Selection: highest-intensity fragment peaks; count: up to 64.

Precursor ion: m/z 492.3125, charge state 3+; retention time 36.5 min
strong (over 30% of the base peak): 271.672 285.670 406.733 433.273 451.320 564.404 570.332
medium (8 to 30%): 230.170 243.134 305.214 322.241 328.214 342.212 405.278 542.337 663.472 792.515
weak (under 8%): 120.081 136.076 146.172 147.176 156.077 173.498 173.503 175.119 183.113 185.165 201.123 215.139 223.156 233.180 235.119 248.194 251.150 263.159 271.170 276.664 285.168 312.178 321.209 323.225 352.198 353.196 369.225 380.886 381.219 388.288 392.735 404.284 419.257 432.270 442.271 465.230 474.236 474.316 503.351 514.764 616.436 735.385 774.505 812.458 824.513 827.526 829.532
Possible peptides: {"[TMTpro]-QHIEVLK[TMTpro]": "99%"}
Precursor mass error: -0.5 ppm
Bonds covered: 6 of 6
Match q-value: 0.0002
Observed mass: 1473.916 Da
Order taken from the database: none
Fragment annotation: 451.32: y1, 564.40: y2, 663.47: y3, 792.52: y4, 433.27: b1, 570.33: b2, 285.67: b2^2, 342.21: b3^2, 812.46: b4, 406.73: b4^2, 774.51: y4-18, 276.66: b2-18^2, 405.28: a1, 542.34: a2, 215.14: internal-IE-28, 223.16: internal-HI-28, 243.13: internal-IE, 251.15: internal-HI, 305.21: whole tag

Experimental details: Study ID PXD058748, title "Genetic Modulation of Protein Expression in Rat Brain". The analysed material came from Rattus norvegicus. Sample conditions: material: whole brain. Proteins were proteolysed with trypsin. Fragment spectra were generated by HCD and measured on Orbitrap Fusion.